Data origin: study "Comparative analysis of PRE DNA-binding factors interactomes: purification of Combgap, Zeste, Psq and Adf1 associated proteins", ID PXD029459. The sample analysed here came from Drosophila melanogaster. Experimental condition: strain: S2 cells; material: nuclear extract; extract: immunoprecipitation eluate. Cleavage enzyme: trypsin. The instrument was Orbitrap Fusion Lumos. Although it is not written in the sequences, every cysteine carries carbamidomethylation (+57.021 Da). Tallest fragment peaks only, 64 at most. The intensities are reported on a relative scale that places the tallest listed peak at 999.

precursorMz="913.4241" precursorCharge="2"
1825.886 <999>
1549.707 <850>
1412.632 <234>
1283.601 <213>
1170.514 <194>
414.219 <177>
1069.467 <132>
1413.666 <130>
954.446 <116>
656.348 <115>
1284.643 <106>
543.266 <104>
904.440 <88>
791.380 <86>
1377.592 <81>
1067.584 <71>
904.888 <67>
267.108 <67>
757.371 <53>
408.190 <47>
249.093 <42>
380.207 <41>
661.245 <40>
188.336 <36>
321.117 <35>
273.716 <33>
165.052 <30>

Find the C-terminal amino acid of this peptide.
Residue: lysine (K).

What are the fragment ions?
{"1549.707": "y13", "1412.632": "y12", "1283.601": "y11", "1170.514": "y10", "414.219": "b3", "1069.467": "y9", "954.446": "y8", "656.348": "b5", "543.266": "b4", "904.440": "precursor-H2O 2+", "791.380": "y7"}

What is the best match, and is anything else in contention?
{"YLHELTDYGWDQSAK": "very high, 99%"}